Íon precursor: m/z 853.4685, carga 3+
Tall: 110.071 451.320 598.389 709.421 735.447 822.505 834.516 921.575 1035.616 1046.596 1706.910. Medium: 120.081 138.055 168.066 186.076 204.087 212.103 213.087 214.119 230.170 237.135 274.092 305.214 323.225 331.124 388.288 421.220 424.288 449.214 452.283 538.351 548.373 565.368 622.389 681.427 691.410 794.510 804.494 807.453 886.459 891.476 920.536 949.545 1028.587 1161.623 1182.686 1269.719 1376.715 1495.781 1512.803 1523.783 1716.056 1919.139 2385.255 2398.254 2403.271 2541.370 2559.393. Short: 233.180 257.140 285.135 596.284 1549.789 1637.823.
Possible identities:
1) (tmtpro)-FLGSIVNFSQDPDVHFK(tmtpro) (near certain)
Elemental formula: C107[13C]14H182N24[15N]4O32
Precursor error: +0.4 ppm
Matched intensity: 76%
Organism: Rattus norvegicus
Neutral mass: 2557.384 Da
Peptide ends: one end was not made by the enzyme
Residues the ladder does not order: none
Fragment ions: y1 = 451.320; y2 = 598.389; y3 = 735.447; y4 = 834.516; y5 = 949.545; y6 = 1046.596; y7 = 1161.623; y9 = 1376.715; y10 = 1523.783; y11 = 1637.823; b1 = 452.283; b2 = 565.368; b3 = 622.389; b4 = 709.421; b5 = 822.505; b6 = 921.575; b7 = 1035.616; b8 = 1182.686; b9 = 1269.719; b11 = 1512.803; y6-H2O = 1028.587; b4-H2O = 691.410; b5-H2O = 804.494; b11-NH3 = 1495.781; a1 = 424.288; a4 = 681.427; a5 = 794.510; int. DP = 213.087; int. VN = 214.119; int. VH = 237.135; int. HF-CO = 257.140; int. HF = 285.135; int. SQD = 331.124; int. PDVH = 449.214; int. PDVHF = 596.284; imm H = 110.071; imm F = 120.081; tag ion = 305.214

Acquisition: Derived from Rattus norvegicus. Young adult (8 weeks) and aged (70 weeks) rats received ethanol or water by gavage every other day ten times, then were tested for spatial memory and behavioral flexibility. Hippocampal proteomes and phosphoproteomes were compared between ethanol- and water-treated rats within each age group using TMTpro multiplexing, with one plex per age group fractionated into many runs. Digestion enzyme: trypsin. Analysis was carried out on Q Exactive HF.